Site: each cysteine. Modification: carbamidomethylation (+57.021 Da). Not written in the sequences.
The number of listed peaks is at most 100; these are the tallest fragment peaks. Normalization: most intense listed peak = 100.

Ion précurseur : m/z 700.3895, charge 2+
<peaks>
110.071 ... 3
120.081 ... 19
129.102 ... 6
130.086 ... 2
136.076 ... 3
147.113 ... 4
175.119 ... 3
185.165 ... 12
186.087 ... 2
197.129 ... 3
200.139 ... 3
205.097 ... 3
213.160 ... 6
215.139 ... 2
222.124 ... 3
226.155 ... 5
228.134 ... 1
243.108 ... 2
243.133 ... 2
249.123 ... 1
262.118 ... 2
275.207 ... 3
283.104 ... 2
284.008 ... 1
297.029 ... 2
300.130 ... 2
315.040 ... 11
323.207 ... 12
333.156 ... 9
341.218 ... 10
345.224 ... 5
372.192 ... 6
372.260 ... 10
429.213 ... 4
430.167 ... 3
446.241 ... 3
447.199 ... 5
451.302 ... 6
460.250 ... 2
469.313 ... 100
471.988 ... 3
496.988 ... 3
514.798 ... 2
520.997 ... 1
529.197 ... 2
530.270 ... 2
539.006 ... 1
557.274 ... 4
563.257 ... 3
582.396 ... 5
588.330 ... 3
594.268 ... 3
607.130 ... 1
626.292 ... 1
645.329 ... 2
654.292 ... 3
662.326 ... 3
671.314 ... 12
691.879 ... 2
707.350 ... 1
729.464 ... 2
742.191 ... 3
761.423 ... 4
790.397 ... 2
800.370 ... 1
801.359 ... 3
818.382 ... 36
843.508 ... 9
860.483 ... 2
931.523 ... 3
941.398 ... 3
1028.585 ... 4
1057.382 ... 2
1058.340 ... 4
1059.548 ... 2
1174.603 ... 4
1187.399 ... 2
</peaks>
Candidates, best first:
1. (pyro)-QIFGQNFIPPKK	confident
Modified residues: cyclisation to pyroglutamate on the N-terminus; Elemental formula: C68H102N16O16; Bonds covered: 10 of 11; Residues the ladder does not order: Q1-I2
Fragment matches: 120.081 [imm(F)] | 129.102 [y1-H2O] | 130.086 [y1-NH3] | 147.113 [y1] | 186.087 [internal-GQ] | 197.129 [a2] | 205.097 [internal-FG] | 226.155 [internal-PK] | 243.108 [internal-QN] | 262.118 [internal-NF] | 275.207 [y2] | 300.130 [internal-GQN] | 323.207 [internal-PPK] | 333.156 [internal-FGQ] | 372.192 [b3] | 372.260 [y3] | 429.213 [b4] | 446.241 [internal-IFGQ] | 447.199 [internal-FGQN] | 451.302 [y4-H2O] | 469.313 [y4] | 514.798 [y9 2+] | 557.274 [b5] | 582.396 [y5] | 588.330 [y10 2+] | 654.292 [b6-NH3] | 671.314 [b6] | 691.879 [prec-NH3 2+] | 729.464 [y6] | 800.370 [b7-H2O] | 801.359 [b7-NH3] | 818.382 [b7] | 843.508 [y7] | 1028.585 [y9]

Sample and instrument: The sample analysed here came from Homo sapiens. The proteins underwent trypsin digestion. Fragmentation = HCD.